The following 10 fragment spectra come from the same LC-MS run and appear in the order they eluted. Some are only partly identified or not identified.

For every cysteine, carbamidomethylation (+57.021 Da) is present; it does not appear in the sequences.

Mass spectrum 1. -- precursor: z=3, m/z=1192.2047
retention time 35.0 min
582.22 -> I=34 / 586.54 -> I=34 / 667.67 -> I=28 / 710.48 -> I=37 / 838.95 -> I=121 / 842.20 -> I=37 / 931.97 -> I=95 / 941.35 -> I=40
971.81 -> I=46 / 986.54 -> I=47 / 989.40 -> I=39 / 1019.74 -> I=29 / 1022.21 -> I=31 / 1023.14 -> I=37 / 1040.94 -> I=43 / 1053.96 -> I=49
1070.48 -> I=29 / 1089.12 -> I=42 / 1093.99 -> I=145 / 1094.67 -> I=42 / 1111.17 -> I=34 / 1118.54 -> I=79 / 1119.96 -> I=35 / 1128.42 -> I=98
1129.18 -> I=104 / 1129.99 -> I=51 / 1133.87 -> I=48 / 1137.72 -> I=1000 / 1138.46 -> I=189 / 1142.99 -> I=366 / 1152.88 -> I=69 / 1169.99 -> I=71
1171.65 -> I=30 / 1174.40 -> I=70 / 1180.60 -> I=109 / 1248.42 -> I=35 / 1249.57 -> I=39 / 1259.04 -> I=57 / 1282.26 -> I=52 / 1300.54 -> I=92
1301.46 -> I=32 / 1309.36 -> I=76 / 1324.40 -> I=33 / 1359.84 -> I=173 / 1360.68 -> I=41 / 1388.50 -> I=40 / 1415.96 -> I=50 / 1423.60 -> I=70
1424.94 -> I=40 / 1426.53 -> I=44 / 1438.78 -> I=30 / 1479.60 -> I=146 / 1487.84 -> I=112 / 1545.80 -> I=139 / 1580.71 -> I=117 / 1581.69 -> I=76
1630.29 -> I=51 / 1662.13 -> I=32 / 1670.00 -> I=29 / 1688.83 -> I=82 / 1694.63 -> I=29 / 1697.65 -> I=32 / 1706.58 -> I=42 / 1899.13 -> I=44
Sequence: QADVADQQTTELPAENGETENQSPASEEEKEAK via the M+1 peak [likely, 75%]; alternatively QADVADQQTTELPAEN[Deamidated]GETENQSPASEEEKEAK [unlikely, 15%]
Measured neutral mass: 3573.592 Da (M+1 peak)
Assignments for the first candidate:
| m/z | ion |
|---|---|
| 1137.72 | y21^2 |
| 1359.84 | y25^2 |
| 838.95 | y15^2 |
| 1580.71 | y29^2 or b15-NH3 |
| 1487.84 | y27^2 |
| 1128.42 | y21-H2O^2 |
| 931.97 | y17^2 |
| 1300.54 | b12 |
| 1309.36 | y24^2 |
| 1423.60 | y26^2 |
| 1630.29 | y30^2 |
| 1089.12 | y20^2 |
| 582.22 | b6-H2O |
| 1301.46 | b12 M+1 |

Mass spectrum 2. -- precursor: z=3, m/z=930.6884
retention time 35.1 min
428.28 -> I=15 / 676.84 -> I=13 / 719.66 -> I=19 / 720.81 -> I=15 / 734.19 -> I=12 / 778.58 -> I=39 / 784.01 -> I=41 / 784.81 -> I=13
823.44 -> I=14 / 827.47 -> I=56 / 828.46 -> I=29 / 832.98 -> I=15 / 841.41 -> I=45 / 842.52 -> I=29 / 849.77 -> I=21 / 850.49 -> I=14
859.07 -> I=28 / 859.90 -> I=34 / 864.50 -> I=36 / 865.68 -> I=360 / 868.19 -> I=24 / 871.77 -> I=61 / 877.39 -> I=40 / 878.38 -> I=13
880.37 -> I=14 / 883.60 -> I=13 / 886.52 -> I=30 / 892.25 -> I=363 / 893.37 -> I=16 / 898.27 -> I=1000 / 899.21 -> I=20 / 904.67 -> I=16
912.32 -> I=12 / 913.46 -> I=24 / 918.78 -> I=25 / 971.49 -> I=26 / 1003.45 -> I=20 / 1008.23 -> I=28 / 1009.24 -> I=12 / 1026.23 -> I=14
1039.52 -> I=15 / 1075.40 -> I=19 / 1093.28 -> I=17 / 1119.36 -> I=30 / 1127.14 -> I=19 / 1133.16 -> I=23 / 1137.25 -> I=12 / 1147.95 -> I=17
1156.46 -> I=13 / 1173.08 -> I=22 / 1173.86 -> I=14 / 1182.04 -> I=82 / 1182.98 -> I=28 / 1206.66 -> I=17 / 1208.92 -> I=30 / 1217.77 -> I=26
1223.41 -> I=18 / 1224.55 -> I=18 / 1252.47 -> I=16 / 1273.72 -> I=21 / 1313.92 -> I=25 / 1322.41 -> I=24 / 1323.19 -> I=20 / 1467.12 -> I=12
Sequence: LS[Phospho]KSGS[Phospho]EDEMKDADES[Phospho]PGSGDAPLK [possible, 55%]; alternatively LSKS[Phospho]GS[Phospho]EDEMKDADES[Phospho]PGSGDAPLK [unlikely, 25%]; alternatively LS[Phospho]KS[Phospho]GSEDEMKDADES[Phospho]PGSGDAPLK [unlikely, 15%]; alternatively LS[Phospho]KSGS[Phospho]EDEMKDADESPGS[Phospho]GDAPLK [unlikely, 5%]
Positional isomers that this scan does not fully resolve.
Measured neutral mass: 2789.043 Da
Assignments for the first candidate:
| m/z | ion |
|---|---|
| 898.27 | precursor-H3PO4^3 |
| 892.25 | b15^2 |
| 1182.04 | b21^2 |
| 827.47 | b14^2 |
| 841.41 | y9 |
| 784.01 | y15^2 |
| 778.58 | b14-H3PO4^2 |
| 842.52 | y9 M+1 |
| 971.49 | y18^2 |
| 1322.41 | b24^2 |
| 1133.16 | b21-H3PO4^2 |
| 1173.08 | b21-H2O^2 |
| 1273.72 | b24-H3PO4^2 |
| 1003.45 | b18-H3PO4^2 |

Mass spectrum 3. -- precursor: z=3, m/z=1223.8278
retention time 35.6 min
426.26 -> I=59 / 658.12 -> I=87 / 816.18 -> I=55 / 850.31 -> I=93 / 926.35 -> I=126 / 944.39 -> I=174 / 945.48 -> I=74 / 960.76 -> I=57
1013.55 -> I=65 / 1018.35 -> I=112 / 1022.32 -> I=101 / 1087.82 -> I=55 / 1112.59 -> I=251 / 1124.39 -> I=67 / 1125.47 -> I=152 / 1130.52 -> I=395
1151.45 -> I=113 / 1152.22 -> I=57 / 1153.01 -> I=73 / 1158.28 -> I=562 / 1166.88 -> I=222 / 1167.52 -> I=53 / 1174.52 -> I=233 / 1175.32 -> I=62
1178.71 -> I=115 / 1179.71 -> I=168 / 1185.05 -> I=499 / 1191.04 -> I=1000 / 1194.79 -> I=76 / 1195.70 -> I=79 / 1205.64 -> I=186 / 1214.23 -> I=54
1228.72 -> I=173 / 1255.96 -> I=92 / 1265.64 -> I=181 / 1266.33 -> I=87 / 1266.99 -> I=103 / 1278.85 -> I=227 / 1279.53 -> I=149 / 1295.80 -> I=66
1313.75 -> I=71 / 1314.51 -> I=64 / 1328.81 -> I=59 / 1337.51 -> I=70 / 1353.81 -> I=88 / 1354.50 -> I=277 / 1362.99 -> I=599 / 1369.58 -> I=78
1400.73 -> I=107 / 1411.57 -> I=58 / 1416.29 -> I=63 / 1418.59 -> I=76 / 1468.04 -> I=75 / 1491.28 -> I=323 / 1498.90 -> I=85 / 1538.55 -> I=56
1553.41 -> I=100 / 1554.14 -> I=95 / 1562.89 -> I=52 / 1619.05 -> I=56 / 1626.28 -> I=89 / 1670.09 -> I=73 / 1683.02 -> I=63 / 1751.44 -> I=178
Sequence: LSESSALKQPATPTAAES[Phospho]S[Phospho]EGEGEEGDDGGETESR via the M+1 peak [possible, 55%]; alternatively LSESSALKQPAT[Phospho]PTAAESS[Phospho]EGEGEEGDDGGETESR via the M+1 peak [unlikely, 10%]; alternatively LSESSALKQPAT[Phospho]PTAAES[Phospho]SEGEGEEGDDGGETESR via the M+1 peak [unlikely, 10%]; alternatively LSESSALKQPATPT[Phospho]AAESS[Phospho]EGEGEEGDDGGETESR via the M+1 peak [unlikely, 10%]
Positional isomers that this scan does not fully resolve.
Measured neutral mass: 3668.462 Da (M+1 peak)
Assignments for the first candidate:
| m/z | ion |
|---|---|
| 1191.04 | precursor-H3PO4^3 |
| 1362.99 | y26^2 |
| 1491.28 | y28^2 |
| 1112.59 | b11 |
| 1278.85 | y24^2 |
| 1166.88 | b22^2 |
| 1265.64 | y25-H3PO4^2 |
| 944.39 | b9 |
| 1228.72 | y23^2 |
| 1179.71 | y23-H3PO4^2 or y22^2 |
| 926.35 | b9-H2O |
| 1151.45 | y11 |
| 1022.32 | y10 |
| 850.31 | y8 |
| 1498.90 | y29-H3PO4^2 |
| 945.48 | b9 M+1 |
| 1670.09 | y32^2 |
| 1337.51 | y13 |
| 1013.55 | a10 |
| 1683.02 | b17 |
| 1411.57 | b14 |

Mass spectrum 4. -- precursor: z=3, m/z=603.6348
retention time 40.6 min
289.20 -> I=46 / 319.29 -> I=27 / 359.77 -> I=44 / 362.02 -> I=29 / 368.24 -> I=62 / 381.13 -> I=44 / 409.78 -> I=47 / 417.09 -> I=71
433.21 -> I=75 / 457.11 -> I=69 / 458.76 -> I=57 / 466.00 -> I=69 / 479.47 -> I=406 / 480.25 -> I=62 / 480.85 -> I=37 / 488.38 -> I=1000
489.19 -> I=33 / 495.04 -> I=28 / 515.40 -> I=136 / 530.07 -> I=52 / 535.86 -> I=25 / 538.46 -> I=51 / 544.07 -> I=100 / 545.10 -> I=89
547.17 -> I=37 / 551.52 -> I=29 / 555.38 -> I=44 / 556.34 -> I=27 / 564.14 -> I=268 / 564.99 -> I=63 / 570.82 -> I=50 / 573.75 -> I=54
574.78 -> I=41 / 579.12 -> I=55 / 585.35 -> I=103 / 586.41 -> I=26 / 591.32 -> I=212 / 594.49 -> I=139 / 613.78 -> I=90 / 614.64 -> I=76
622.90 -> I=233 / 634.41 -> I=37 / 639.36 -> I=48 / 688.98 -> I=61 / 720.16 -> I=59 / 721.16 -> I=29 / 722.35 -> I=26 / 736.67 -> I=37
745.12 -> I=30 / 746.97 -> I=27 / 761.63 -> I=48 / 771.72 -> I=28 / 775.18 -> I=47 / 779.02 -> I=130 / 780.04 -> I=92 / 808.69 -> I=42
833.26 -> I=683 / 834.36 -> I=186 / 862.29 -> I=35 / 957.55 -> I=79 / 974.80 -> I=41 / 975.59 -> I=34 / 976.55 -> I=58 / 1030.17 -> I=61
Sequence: IRSS[Phospho]PVLPVGSAMNGSR via the M+1 peak [likely, 75%]; alternatively IRS[Phospho]SPVLPVGSAMNGSR via the M+1 peak [unlikely, 25%]
Positional isomers that this scan does not fully resolve.
Measured neutral mass: 1807.883 Da (M+1 peak)
Assignments for the first candidate:
| m/z | ion |
|---|---|
| 488.38 | y10^2 |
| 833.26 | b7 |
| 479.47 | y10-H2O^2 or y10-NH3^2 |
| 564.14 | y5 |
| 622.90 | b12^2 |
| 834.36 | b7 M+1 |
| 594.49 | y12^2 |
| 515.40 | b9^2 |
| 779.02 | y8 |
| 585.35 | y12-H2O^2 |
| 544.07 | b10^2 |
| 613.78 | b12-H2O^2 |
| 433.21 | y4 |
| 564.99 | y5 M+1 |
| 368.24 | b7-H3PO4^2 |
| 720.16 | b6 |
| 573.75 | b12-H3PO4^2 |
| 538.46 | b11-H3PO4^2 |
| 639.36 | b13-H3PO4^2 |
| 721.16 | b6 M+1 |

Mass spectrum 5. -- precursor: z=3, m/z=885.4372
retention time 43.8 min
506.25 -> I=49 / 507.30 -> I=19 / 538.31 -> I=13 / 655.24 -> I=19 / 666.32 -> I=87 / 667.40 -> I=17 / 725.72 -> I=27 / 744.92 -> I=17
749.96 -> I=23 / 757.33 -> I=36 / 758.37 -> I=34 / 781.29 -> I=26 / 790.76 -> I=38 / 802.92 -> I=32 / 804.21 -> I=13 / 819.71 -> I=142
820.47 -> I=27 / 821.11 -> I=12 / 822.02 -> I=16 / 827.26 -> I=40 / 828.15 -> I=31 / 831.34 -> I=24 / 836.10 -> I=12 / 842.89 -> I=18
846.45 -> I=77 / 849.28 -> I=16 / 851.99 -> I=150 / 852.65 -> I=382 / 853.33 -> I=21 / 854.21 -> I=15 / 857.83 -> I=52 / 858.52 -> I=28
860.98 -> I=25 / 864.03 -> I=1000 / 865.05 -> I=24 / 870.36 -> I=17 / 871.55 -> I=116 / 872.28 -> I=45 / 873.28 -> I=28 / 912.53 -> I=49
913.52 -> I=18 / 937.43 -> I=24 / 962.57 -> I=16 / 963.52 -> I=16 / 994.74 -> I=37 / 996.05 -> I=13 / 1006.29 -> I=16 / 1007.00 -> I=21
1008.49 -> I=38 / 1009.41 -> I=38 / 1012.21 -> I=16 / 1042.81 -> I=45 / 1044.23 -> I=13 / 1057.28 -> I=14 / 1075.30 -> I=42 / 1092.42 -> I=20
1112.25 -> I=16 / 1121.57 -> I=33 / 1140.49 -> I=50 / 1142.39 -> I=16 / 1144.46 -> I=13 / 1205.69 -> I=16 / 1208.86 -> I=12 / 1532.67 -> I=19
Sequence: [Carbamyl]-SYGRPPPDVEGM[Oxidation]TSLKVDNLTYR [unlikely, 35%]
Measured neutral mass: 2653.290 Da
Assignments:
| m/z | ion |
|---|---|
| 871.55 | y15^2 |
| 666.32 | y5 |
| 1008.49 | y8 |
| 757.33 | y13^2 |
| 1121.57 | y9 |
| 937.43 | b17^2 |
| 667.40 | y5 M+1 |

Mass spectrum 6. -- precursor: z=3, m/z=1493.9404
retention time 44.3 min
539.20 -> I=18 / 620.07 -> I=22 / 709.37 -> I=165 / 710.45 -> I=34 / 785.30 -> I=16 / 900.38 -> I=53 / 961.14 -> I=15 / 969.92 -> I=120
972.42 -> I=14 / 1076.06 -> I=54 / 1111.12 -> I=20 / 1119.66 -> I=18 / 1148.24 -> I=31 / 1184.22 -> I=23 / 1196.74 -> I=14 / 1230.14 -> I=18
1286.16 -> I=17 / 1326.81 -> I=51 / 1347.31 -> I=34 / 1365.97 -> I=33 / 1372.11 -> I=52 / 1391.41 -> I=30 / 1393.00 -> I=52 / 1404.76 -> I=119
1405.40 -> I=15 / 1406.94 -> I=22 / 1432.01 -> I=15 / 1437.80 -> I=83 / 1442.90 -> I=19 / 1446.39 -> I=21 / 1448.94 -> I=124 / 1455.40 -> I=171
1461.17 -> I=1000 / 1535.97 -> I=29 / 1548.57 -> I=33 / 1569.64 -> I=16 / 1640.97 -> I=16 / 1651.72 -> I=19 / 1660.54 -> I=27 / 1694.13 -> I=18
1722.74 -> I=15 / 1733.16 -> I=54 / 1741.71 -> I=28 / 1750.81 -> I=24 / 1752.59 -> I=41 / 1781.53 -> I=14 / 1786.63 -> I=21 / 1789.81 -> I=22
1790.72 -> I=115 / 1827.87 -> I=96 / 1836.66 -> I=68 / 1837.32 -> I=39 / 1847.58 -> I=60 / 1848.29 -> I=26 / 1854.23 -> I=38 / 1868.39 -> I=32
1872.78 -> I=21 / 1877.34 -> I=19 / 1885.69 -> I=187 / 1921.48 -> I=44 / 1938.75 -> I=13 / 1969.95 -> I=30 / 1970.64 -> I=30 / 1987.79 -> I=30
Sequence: APVGTDDEDS[Phospho]GSATWEEREESPDKPGSPCASCGLDGQWYR via the M+1 peak [possible, 45%]; alternatively APVGTDDEDSGS[Phospho]ATWEEREESPDKPGSPCASCGLDGQWYR via the M+1 peak [unlikely, 30%]; alternatively APVGTDDEDSGSAT[Phospho]WEEREESPDKPGSPCASCGLDGQWYR via the M+1 peak [unlikely, 5%]; alternatively APVGTDDEDSGSATWEEREES[Phospho]PDKPGSPCASCGLDGQWYR via the M+1 peak [unlikely, 5%]
Positional isomers that this scan does not fully resolve.
Measured neutral mass: 4478.799 Da (M+1 peak)
Assignments for the first candidate:
| m/z | ion |
|---|---|
| 1461.17 | precursor-H3PO4^3 |
| 1885.69 | b35^2 or b18-H3PO4 |
| 709.37 | y5 |
| 969.92 | y17^2 |
| 1404.76 | y37^3 |
| 1790.72 | y31^2 |
| 1827.87 | b17 |
| 1437.80 | y38^3 |
| 1836.66 | b35-H3PO4^2 |
| 1076.06 | y19^2 |
| 900.38 | b9 |
| 1372.11 | y37-H3PO4^3 |
| 710.45 | y5 M+1 |
| 1548.57 | y26^2 |
| 1391.41 | y24^2 |
| 1184.22 | y21^2 |
| 1406.94 | b27-H3PO4^2 |

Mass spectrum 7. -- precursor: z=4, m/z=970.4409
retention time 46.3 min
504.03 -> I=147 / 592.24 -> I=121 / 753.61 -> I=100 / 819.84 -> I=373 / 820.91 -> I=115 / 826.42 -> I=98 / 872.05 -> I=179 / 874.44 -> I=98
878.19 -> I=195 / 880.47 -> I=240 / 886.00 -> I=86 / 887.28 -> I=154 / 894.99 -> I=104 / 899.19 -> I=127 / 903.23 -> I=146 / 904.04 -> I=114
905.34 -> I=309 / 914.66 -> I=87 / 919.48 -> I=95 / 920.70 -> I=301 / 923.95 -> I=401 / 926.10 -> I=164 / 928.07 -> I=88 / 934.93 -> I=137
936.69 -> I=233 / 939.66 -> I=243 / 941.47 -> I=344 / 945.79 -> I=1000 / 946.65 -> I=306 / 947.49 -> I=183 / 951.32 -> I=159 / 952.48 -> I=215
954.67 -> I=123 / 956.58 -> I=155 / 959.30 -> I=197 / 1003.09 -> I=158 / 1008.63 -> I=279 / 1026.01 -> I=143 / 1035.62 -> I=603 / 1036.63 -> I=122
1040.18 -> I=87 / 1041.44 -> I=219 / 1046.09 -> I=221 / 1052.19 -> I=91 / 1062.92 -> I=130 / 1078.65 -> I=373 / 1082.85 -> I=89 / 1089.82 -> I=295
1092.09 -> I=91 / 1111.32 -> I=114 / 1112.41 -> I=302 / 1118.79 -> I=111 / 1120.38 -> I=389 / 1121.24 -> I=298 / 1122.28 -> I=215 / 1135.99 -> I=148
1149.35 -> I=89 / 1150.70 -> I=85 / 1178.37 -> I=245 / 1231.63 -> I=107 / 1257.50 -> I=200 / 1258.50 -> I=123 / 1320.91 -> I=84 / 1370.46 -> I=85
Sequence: ADGPS[Phospho]SLEDSLSRQDGLEGQSQVALSHSEALEAEER via the M+1 peak [unlikely, 25%]; alternatively ADGPSSLEDSLS[Phospho]RQDGLEGQSQVALSHSEALEAEER via the M+1 peak [unlikely, 25%]; alternatively ADGPSS[Phospho]LEDSLSRQDGLEGQSQVALSHSEALEAEER via the M+1 peak [unlikely, 25%]; alternatively ADGPSSLEDS[Phospho]LSRQDGLEGQSQVALSHSEALEAEER via the M+1 peak [unlikely, 5%]
Positional isomers that this scan does not fully resolve.
Measured neutral mass: 3877.734 Da (M+1 peak)
Assignments for the first candidate:
| m/z | ion |
|---|---|
| 945.79 | precursor-H3PO4^4 |
| 1035.62 | y19^2 |
| 1120.38 | y21^2 or b22-H3PO4^2 |
| 819.84 | b15^2 |
| 941.47 | b10-H3PO4 |
| 905.34 | b17^2 |
| 920.70 | b18-H3PO4^2 |
| 1178.37 | y22^2 |
| 952.48 | b9 |
| 1257.50 | y11 |
| 1258.50 | y11 M+1 |
| 1231.63 | y34^3 |
| 1092.09 | y20^2 |

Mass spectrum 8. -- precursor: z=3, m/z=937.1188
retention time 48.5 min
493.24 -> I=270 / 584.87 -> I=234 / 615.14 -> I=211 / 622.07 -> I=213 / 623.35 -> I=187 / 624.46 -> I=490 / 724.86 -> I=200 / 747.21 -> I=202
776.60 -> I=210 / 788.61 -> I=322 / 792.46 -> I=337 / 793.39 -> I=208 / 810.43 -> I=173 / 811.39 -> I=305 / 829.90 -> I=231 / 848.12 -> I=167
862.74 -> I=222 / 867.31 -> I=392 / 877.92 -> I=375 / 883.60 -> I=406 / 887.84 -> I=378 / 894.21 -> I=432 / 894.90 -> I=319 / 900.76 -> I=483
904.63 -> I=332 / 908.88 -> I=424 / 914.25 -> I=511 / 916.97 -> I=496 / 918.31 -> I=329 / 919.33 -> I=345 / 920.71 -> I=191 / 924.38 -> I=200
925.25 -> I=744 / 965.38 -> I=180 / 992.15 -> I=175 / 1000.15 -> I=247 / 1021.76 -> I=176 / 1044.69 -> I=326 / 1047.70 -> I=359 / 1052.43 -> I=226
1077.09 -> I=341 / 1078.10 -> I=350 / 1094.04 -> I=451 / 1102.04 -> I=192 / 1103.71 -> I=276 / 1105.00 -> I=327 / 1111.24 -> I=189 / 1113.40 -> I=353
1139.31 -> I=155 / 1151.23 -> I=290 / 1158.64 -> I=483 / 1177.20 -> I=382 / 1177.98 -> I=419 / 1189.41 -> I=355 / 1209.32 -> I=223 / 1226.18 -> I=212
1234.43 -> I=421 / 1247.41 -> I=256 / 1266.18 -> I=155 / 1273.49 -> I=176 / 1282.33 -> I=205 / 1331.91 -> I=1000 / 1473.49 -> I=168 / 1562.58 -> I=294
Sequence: VELIEYQSNIKEDPSAAEAVECWK via the M+1 peak [confident, 98%]
PTMs: only the fixed ones
Calculated mass: 2807.3324 Da
Backbone bonds with an ion: 15 of 23
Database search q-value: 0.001
Measured neutral mass: 2808.335 Da (M+1 peak)
Order not shown by the fragments: V1-L3, Q7-S8, K11-D13, S15-A16, A17-E18, C22-W23
Assignments:
| m/z | ion |
|---|---|
| 1331.91 | b23^2 |
| 624.46 | y11^2 |
| 1158.64 | b21^2 |
| 1094.04 | b20^2 |
| 908.88 | b16^2 |
| 1234.43 | y21^2 |
| 1177.98 | y20^2 |
| 867.31 | y15^2 |
| 1189.41 | b10 |
| 1113.40 | y19^2 |
| 792.46 | y6 |
| 1044.69 | b19^2 |
| 493.24 | y3 |
| 1247.41 | y11 |
| 1000.15 | b18-H2O^2 |
| 829.90 | b14^2 |
| 622.07 | y4 |
| 793.39 | y6 M+1 |
| 747.21 | b6 |
| 924.38 | y16^2 |
| 810.43 | y14^2 |

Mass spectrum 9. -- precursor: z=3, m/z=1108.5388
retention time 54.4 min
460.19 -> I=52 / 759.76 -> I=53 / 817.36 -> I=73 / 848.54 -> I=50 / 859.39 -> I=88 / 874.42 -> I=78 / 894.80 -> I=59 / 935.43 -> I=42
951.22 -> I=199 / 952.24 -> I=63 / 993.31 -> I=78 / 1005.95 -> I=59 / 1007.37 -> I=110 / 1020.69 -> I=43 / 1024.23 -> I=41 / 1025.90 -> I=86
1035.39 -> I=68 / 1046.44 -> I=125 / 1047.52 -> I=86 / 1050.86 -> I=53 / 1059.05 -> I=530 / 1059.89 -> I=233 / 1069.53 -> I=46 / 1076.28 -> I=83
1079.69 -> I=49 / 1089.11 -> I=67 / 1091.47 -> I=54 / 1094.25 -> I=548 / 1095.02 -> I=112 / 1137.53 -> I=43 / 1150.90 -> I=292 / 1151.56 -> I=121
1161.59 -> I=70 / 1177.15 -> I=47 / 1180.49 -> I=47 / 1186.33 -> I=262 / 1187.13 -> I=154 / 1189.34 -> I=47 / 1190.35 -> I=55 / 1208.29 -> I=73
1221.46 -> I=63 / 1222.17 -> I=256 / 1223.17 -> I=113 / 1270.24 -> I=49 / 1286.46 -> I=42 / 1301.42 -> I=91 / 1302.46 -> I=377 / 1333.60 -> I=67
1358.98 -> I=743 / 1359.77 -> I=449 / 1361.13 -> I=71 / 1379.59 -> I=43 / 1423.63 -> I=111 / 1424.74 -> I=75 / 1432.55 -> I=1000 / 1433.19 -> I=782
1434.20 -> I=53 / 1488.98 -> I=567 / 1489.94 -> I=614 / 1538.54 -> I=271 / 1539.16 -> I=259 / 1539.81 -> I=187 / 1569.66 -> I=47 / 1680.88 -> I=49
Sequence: SCVLFNCAALASQIAAEQN[Deamidated]LDNDEGLKTAAK [possible, 40%]; alternatively SCVLFNCAALASQIAAEQ[Deamidated]NLDNDEGLKTAAK [unlikely, 35%]; alternatively SCVLFNCAALASQ[Deamidated]IAAEQNLDNDEGLKTAAK [unlikely, 15%]; alternatively SCVLFNCAALASQIAAEQNLDN[Deamidated]DEGLKTAAK [unlikely, 5%]
Positional isomers that this scan does not fully resolve.
Measured neutral mass: 3322.595 Da
Assignments for the first candidate:
| m/z | ion |
|---|---|
| 1432.55 | y27^2 |
| 1358.98 | y26^2 |
| 1488.98 | y28^2 |
| 1094.25 | y21^2 |
| 1059.05 | y20^2 |
| 1302.46 | y25^2 |
| 1150.90 | y22^2 |
| 1538.54 | y29^2 |
| 1186.33 | y23^2 |
| 1222.17 | y24^2 |
| 951.22 | y18^2 |
| 1046.44 | y10 |
| 1423.63 | y27-H2O^2 |
| 859.39 | y16^2 |
| 1025.90 | b19^2 |
| 1047.52 | y10 M+1 |
| 993.31 | y28^3 |
| 817.36 | y8 |
| 1161.59 | y11 |
| 460.19 | b4 |
| 1079.69 | y30^3 |
| 935.43 | b8-NH3 |

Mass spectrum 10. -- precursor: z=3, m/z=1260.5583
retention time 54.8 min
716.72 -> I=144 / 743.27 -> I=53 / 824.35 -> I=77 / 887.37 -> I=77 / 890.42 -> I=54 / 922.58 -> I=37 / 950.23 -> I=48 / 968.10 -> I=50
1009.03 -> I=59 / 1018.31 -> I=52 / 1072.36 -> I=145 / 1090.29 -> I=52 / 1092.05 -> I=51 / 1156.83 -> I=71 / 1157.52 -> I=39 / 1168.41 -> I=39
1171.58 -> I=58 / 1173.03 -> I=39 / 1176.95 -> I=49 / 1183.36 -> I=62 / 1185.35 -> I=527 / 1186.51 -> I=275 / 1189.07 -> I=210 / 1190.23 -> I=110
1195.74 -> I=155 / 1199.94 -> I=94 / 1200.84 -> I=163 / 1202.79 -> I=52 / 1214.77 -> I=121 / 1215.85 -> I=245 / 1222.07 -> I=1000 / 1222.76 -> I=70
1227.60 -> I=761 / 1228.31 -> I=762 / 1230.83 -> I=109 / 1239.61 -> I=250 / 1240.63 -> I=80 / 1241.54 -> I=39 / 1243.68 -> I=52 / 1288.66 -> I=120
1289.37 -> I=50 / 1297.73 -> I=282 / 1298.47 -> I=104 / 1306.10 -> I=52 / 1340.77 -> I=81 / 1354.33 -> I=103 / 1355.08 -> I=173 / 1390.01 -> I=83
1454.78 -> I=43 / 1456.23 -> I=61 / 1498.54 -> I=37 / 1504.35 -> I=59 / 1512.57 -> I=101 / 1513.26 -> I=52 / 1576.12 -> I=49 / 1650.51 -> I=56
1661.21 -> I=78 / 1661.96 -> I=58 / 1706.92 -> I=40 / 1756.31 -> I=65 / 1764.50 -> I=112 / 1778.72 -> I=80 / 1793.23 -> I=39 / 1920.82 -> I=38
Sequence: HNLFEDNMALPSES[Phospho]VS[Phospho]SLTDLKTAMGSNQASPAR via the M+1 peak [unlikely, 25%]; alternatively HNLFEDNMALPSES[Phospho]VSS[Phospho]LTDLKTAMGSNQASPAR via the M+1 peak [unlikely, 20%]; alternatively HNLFEDNMALPSESVS[Phospho]S[Phospho]LTDLKTAMGSNQASPAR via the M+1 peak [unlikely, 15%]; alternatively HNLFEDNMALPS[Phospho]ES[Phospho]VSSLTDLKTAMGSNQASPAR via the M+1 peak [unlikely, 10%]
Positional isomers that this scan does not fully resolve.
Measured neutral mass: 3778.653 Da (M+1 peak)
Assignments for the first candidate:
| m/z | ion |
|---|---|
| 1222.07 | b21-H2O^2 |
| 1227.60 | precursor-H3PO4^3 |
| 1185.35 | b10 |
| 1297.73 | y24^2 |
| 1186.51 | b10 M+1 |
| 1072.36 | b9 or y11-NH3 |
| 716.72 | y14^2 |
| 1214.77 | y33^3 |
| 1288.66 | y24-H2O^2 |
| 1764.50 | b15 or y32^2 |
| 1230.83 | b21^2 |
| 1354.33 | y25^2 |
| 1512.57 | y28^2 |
| 1199.94 | y23-H3PO4^2 |
| 1390.01 | y26^2 |
| 1340.77 | y26-H3PO4^2 |
| 887.37 | y9 |
| 743.27 | y7 |
| 1018.31 | y10 |
| 1092.05 | y21-H3PO4^2 |
| 1168.41 | b10-NH3 |
| 1498.54 | b13 |

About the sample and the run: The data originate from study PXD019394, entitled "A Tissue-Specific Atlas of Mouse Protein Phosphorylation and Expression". The sample was prepared from Mus musculus. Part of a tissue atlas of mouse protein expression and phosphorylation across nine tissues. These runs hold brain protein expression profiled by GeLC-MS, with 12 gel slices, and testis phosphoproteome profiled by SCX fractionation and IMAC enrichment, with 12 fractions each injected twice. Recorded for this sample: run type: fraction series; material: testis; extract: phosphopeptides, SCX-IMAC enrichment; fraction: 9. Digestion of the proteins employed trypsin. The measurements used LTQ Orbitrap as the mass spectrometer and CID for fragmentation. Expect fragment mass errors of up to 0.5 m/z.